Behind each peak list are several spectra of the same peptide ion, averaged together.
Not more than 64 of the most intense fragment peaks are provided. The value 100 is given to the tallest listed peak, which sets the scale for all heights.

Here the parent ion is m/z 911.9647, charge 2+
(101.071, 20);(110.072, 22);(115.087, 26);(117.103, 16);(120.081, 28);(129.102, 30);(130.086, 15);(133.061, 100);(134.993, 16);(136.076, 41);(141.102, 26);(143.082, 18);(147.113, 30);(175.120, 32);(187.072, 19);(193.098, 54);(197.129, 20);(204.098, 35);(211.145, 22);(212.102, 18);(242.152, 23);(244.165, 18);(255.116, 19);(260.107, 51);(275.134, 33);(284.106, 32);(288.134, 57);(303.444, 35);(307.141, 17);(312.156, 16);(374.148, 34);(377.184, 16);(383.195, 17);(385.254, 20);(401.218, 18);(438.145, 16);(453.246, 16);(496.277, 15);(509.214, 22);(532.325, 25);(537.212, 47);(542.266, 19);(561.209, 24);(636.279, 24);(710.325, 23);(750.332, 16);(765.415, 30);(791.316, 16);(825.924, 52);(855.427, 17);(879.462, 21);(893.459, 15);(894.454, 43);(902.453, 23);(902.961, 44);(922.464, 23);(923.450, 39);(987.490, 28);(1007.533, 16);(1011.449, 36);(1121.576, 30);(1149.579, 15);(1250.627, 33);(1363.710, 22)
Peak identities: 129.10 -> y1-H2O; 130.09 -> y1-NH3; 136.08 -> Imm-Y; 147.11 -> y1; 242.15 -> a3; 401.22 -> int. PW[Trp->Kynurenin]L; 765.42 -> y7; 825.92 -> y14^2; 894.45 -> y8; 902.96 -> precursor-H2O^2; 1007.53 -> y9; 1121.58 -> y10; 1250.63 -> y11; 1363.71 -> y12
Rank 1: TAPW[Trp->Kynurenin]LENLEGGIDYLK (confidence 0.99)
Molecular formula: C83H127N19O27; Intensity explained: 25%

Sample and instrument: The specimen is from Escherichia coli. Spectra were acquired by HCD fragmentation.